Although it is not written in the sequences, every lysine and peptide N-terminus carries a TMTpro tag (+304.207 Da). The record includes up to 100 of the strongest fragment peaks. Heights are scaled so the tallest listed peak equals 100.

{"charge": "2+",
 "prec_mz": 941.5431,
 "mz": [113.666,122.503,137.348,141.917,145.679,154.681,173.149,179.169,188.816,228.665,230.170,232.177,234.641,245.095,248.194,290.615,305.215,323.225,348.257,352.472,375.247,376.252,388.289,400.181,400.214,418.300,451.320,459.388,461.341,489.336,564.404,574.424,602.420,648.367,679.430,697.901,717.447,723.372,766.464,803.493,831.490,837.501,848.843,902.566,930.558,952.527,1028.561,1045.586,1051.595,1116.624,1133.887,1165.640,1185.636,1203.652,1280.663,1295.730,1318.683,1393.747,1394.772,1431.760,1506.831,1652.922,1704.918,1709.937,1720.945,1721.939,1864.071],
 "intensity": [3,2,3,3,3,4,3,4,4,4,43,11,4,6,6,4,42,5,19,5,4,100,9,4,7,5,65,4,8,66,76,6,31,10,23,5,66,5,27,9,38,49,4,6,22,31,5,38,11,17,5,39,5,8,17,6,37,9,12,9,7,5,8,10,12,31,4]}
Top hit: ALLDNVDASDLK
Reliability: 0.99
Modified residues: only the fixed ones; Calculated mass: 1881.0704 Da; Organism: Mus musculus; Neutral mass: 1881.072 Da
Identified fragments: cleaved tag at 305.215 | a1 at 348.257 | b1 at 376.252 | internal NVDA at 400.181 | y1 at 451.320 | a2 at 461.341 | b2 at 489.336 | y2 at 564.404 | a3 at 574.424 | b3 at 602.420 | y3 at 679.430 | b4 at 717.447 | y4 at 766.464 | a5 at 803.493 | b5 at 831.490 | y5 at 837.501 | a6 at 902.566 | b6 at 930.558 | y6 at 952.527 | b7-NH3 at 1028.561 | b7 at 1045.586 | y7 at 1051.595 | b8 at 1116.624 | y8 at 1165.640 | b9-H2O at 1185.636 | b9 at 1203.652 | y9 at 1280.663 | b10 at 1318.683 | y10 at 1393.747 | b11 at 1431.760 | y11 at 1506.831

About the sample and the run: Taxon: Mus musculus. The sample: strain: C57BL/6J; genotype: wild type; mixed in run: ages 6, 15, 24 and 30 months. The protease used was trypsin. Data acquired on Orbitrap Fusion Lumos.